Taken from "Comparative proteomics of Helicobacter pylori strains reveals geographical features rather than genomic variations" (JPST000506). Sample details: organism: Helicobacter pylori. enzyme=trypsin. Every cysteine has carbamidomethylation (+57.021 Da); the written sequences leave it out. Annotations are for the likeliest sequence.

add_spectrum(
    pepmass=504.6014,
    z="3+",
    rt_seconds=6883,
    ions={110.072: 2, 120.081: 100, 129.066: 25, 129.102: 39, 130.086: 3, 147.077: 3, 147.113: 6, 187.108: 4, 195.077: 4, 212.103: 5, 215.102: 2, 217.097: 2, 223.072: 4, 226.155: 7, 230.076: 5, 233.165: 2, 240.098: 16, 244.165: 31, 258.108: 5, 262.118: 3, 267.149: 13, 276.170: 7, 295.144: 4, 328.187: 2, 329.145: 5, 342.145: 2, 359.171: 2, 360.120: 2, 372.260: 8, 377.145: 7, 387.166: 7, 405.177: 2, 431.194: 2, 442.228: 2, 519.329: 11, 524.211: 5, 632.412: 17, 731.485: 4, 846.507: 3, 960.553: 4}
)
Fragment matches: y1 = 147.113, y2 = 244.165, y3 = 372.260, y4 = 519.329, y5 = 632.412, y6 = 731.485, y7 = 846.507, y8 = 960.553, b2 = 258.108, b3 = 405.177, y1-18 = 129.102, y1-17 = 130.086, y2-18 = 226.155, b2-18 = 240.098, b3-18 = 387.166, int(DV-28) = 187.108, int(DV) = 215.102, int(ND) = 230.076, int(FN) = 262.118, int(FF-28) = 267.149, int(FK) = 276.170, int(FF) = 295.144, int(DVL) = 328.187, int(NDV) = 329.145, int(FND) = 377.145, int(NDVL) = 442.228, int(FFND) = 524.211, imm(F) = 120.081
Call: EQFFNDVLFKPK (0.99)
Mods: none | Matched intensity: 85% | Bond coverage: 10 of 11 | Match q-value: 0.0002 | Precursor neutral mass: 1510.782 Da | Stretches of unproven order: E1-Q2